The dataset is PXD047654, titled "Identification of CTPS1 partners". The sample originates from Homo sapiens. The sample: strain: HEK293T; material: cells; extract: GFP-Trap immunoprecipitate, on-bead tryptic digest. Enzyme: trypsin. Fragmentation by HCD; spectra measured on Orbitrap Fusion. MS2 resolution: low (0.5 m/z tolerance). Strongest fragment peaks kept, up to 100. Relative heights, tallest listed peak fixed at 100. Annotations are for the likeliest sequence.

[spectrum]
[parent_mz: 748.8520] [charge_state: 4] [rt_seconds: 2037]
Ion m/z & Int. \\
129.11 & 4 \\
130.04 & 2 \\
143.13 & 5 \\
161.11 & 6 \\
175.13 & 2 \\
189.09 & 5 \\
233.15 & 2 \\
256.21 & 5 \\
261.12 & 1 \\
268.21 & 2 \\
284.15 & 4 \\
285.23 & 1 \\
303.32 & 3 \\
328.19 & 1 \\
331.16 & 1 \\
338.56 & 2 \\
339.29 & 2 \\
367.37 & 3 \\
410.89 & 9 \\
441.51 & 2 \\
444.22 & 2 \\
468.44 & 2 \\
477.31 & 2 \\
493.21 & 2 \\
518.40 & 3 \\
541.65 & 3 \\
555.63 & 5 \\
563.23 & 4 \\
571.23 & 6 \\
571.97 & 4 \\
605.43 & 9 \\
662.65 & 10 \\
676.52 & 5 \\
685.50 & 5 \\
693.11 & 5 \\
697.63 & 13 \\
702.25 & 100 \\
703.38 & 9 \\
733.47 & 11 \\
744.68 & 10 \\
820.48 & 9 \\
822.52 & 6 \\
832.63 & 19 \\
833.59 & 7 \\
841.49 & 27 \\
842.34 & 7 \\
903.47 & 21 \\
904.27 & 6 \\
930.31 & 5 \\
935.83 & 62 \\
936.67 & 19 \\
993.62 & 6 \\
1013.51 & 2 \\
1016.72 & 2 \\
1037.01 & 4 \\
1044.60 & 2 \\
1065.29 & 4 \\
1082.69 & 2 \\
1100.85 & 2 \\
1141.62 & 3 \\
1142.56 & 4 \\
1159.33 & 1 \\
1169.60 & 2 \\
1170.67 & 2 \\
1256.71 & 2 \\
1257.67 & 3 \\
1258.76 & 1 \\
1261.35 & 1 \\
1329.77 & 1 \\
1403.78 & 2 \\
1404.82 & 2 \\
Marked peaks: 303.32 -> y2; 518.40 -> y4; 605.43 -> y5; 676.52 -> y6; 733.47 -> y7; 367.37 -> y7++; 820.48 -> y8; 410.89 -> y8++; 468.44 -> y9++; 1169.60 -> y11; 1256.71 -> y12; 1403.78 -> y13; 702.25 -> y13++; 832.63 -> y15++; 841.49 -> y23+++; 935.83 -> y25+++; 189.09 -> b2; 129.11 -> y1-H2O; 161.11 -> a2; 903.47 -> b16-H2O++ or y24+++; 744.68 -> precursor-H2O++++; 1404.82 -> y13 13C
Candidate: STPWGGSRDQEKPYFSSFDSGASTNRK
Match probability: 0.99
Elemental formula: C129H190N38O45
Theoretical neutral mass: 2991.3747 Da
Error: +1.4 ppm
Explained intensity: 62%
Bonds covered: 13 of 26
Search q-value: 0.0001
Protein: Nucleoporin NUP42 (NUP42, O15504)
Species: Homo sapiens
Residues the ladder does not order: S1-T2, P3-W4, G5-K12, P13-Y14, S17-F18, T24-N25, R26-K27